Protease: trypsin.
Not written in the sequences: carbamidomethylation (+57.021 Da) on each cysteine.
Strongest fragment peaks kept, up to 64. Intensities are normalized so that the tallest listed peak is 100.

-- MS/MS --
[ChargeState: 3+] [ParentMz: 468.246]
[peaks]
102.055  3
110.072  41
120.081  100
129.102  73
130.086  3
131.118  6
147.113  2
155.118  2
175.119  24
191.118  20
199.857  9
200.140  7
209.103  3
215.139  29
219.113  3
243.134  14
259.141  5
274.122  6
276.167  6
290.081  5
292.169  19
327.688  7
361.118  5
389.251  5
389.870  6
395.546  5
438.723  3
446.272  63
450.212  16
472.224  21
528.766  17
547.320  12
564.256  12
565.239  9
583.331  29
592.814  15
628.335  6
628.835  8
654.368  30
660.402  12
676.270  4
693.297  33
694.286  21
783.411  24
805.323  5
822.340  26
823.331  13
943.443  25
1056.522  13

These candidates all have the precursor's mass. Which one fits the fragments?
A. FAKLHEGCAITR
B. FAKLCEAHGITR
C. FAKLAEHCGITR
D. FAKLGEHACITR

Candidate B.

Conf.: 99%
Ions assigned: 175.119 y1, 276.167 y2, 389.251 y3, 446.272 y4, 583.331 y5, 292.169 y5^2+, 654.368 y6, 327.688 y6^2+, 783.411 y7, 943.443 y8, 472.224 y8^2+, 1056.522 y9, 528.766 y9^2+, 592.814 y10^2+, 395.546 y10^3+, 628.335 y11^2+, 219.113 b2, 259.141 y2-17, 191.118 a2, 200.140 internal AK, 209.103 internal AH, 215.139 internal IT, 274.122 internal LC, 290.081 internal CE, 361.118 internal CEA, 102.055 immonium E, 110.072 immonium H, 120.081 immonium F, 628.835 y11^2+ M+1